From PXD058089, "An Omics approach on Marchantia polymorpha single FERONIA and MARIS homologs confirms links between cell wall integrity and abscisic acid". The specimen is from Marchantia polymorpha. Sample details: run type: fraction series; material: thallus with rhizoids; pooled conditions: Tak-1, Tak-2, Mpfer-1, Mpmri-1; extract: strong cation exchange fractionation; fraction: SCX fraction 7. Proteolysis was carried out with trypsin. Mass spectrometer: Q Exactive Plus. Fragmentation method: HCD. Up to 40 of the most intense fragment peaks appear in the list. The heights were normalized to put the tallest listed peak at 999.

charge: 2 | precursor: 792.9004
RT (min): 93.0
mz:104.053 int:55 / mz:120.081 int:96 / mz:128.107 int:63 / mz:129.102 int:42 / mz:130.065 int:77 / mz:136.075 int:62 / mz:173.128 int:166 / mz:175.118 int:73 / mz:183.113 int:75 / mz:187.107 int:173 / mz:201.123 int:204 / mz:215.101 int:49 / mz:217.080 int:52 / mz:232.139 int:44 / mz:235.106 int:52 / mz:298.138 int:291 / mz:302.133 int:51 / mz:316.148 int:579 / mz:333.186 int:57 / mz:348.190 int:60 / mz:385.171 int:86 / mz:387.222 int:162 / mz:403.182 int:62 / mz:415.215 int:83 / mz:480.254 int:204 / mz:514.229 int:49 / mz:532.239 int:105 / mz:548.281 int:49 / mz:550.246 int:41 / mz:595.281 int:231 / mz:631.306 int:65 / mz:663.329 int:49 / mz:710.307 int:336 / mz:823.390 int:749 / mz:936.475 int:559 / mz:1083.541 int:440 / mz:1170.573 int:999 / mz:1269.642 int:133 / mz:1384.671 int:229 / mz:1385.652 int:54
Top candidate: VTDVSFILDDFTGR
Reliability: 99%
Mass error: +2.0 ppm
Explained intensity: 90%
Observed mass: 1583.786 Da
What each peak is: 175.118 is y(1); 232.139 is y(2); 333.186 is y(3); 480.254 is y(4); 595.281 is y(5); 710.307 is y(6); 823.390 is y(7); 936.475 is y(8); 1083.541 is y(9); 1170.573 is y(10); 1269.642 is y(11); 1384.671 is y(12); 201.123 is b(2); 316.148 is b(3); 415.215 is b(4); 183.113 is b(2)-18; 298.138 is b(3)-18; 631.306 is b(6)-18; 173.128 is a(2); 387.222 is a(4); 187.107 is int VS; 215.101 is int DV; 217.080 is int TD; 235.106 is int SF; 302.133 is int DVS; 348.190 is int SFI; 403.182 is int TDVS; 120.081 is immonium F